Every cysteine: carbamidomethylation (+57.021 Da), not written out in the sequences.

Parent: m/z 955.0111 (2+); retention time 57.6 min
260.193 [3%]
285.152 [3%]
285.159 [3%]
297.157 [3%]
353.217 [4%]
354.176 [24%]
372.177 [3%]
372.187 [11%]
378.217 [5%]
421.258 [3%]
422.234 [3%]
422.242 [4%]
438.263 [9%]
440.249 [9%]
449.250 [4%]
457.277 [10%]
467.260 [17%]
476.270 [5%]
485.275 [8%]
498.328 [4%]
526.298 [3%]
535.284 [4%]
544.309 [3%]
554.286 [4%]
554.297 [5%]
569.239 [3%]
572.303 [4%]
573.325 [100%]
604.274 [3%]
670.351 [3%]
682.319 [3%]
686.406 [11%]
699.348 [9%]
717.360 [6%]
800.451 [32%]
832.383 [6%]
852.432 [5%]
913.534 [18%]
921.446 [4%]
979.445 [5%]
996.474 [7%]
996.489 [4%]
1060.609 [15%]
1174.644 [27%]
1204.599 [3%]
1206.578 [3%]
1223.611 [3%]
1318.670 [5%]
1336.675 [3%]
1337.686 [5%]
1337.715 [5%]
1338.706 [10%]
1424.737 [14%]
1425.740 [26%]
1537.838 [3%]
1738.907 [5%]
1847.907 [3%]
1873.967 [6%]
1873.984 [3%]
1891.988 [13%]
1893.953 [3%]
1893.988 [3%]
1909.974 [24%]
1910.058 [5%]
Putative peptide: GINSISYNFLNLPSEIK
Conf.: 99%
Modifications: none | Molecular formula: C87H137N21O27 | Theoretical neutral mass: 1907.9993 Da | Error: +4.4 ppm | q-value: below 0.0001 | Neutral mass: 1908.008 Da | Order not fixed by the main ion series: G1-I2, S14-E15, I16-K17
Fragment ions:
260.193 y2
476.270 y4
573.325 y5
686.406 y6
800.451 y7
913.534 y8
457.277 y8^2
1060.609 y9
1174.644 y10
1337.715 y11
1424.737 y12
1537.838 y13
1738.907 y15
285.159 b3
372.187 b4
485.275 b5
572.303 b6
996.474 b9
1223.611 b11
1336.675 b12
354.176 b4-H2O
467.260 b5-H2O
554.297 b6-H2O
717.360 b7-H2O
832.383 b8-NH3
979.445 b9-NH3
1206.578 b11-NH3
1318.670 b12-H2O
544.309 a6

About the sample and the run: The sample was sourced from Chryseobacterium nematophagum. The sample: material: culture supernatant (secreted proteins); genotype: wild type; time: overnight culture; extract: TCA precipitation. Protein cleavage by trypsin. Instrument for these spectra: timsTOF HT.